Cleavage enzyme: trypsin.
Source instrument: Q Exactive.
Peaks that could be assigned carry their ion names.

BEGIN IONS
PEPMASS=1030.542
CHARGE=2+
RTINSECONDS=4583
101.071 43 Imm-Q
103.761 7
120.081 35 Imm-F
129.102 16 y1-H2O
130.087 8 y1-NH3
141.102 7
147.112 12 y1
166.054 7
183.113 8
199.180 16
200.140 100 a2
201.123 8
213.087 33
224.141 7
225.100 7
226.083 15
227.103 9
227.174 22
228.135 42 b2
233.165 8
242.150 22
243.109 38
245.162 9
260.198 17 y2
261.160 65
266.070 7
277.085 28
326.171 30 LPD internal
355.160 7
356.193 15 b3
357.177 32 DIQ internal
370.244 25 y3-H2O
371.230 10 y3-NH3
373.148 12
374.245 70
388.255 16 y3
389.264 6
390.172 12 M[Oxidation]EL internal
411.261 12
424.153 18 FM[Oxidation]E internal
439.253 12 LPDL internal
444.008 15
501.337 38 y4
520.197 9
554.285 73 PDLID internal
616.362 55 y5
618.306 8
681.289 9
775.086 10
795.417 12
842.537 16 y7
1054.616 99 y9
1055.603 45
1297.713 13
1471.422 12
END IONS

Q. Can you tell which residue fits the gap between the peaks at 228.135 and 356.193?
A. The separation is 128.058, consistent with glutamine (Q) at residue mass 128.059.

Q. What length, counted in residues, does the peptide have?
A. It has 17 residues.

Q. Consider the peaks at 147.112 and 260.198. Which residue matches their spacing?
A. The residue mass of leucine or isoleucine (L/I) is 113.084, which matches the gap of 113.086.

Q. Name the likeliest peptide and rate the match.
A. NIQNFM[Oxidation]ELPDLIDIQLK (prob. 0.99)

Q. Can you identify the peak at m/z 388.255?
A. m/z 388.255 represents y3, namely the last 3 residues (QLK), charge 1+.

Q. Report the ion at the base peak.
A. m/z 200.140, ion a2, the first 2 residues (NI), charge 1+, minus CO.

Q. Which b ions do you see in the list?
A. b2 and b3.